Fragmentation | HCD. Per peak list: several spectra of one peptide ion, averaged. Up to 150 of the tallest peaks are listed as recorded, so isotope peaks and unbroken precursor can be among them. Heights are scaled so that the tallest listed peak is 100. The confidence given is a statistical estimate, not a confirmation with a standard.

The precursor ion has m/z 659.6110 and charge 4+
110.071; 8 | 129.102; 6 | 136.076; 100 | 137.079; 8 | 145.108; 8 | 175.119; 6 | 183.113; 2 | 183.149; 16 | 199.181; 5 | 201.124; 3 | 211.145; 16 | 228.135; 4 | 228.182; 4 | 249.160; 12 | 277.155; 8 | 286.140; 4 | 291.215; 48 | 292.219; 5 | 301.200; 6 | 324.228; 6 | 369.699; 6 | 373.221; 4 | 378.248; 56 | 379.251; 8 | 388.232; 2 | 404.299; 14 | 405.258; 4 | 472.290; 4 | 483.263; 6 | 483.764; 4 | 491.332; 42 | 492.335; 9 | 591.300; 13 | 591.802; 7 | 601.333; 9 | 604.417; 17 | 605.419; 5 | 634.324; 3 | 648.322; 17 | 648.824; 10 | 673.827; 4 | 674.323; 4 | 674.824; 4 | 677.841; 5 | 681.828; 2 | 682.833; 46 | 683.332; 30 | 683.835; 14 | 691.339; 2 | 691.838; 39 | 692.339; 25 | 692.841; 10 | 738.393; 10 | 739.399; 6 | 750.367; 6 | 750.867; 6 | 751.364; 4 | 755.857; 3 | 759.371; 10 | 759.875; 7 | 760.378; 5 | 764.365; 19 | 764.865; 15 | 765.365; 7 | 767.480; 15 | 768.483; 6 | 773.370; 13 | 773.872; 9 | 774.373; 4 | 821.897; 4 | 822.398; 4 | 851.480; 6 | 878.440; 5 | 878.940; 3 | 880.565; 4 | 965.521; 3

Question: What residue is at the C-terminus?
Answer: Lysine (K)

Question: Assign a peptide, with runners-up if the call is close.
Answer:
#1 [+144.1021]-DIVEHINTDNSYPLLYLLSK[+144.1021] | 99%

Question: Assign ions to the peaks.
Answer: 136.076 immonium Y, 378.248 y2, 291.215 y1, 682.833 b11-H2O++, 491.332 y3, 691.838 b11++, 683.332 b11-H2O++ isotope, 692.339 b11++ isotope, 764.365 b12-H2O++, 604.417 y4, 648.322 b10++, 211.145 int. PL, 183.149 int. PL-CO, 767.480 y5, 764.865 b12-H2O++ isotope, 683.835 b11-H2O++ 2nd isotope, 591.300 b9++, 773.370 b12++, 249.160 int. LY-CO, 692.841 b11++ 2nd isotope, 648.824 b10++ isotope, 738.393 b5, 601.333 b4, 773.872 b12++ isotope, 492.335 y3 isotope, 379.251 y2 isotope, 277.155 int. LY, 137.079 immonium Y isotope, 110.071 immonium H, 145.108 whole tag, 591.802 b9++ isotope, 765.365 b12-H2O++ 2nd isotope, 369.699 b5++, 739.399 b5 isotope, 324.228 int. PLL, 483.263 b7++, 851.480 b6, 768.483 y5 isotope, 292.219 y1 isotope, 605.419 y4 isotope, 878.440 b14++, 472.290 b3, 373.221 b2, 821.897 b13++, 774.373 b12++ 2nd isotope, 880.565 y6, 822.398 b13++ isotope, 228.135 int. IN, 483.764 b7++ isotope, 878.940 b14++ isotope, 201.124 int. LS, 965.521 b7, 183.113 int. LS-H2O

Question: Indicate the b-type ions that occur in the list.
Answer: b2, b3, b4, b5, b6, b7, b9, b10, b11, b12, b13 and b14.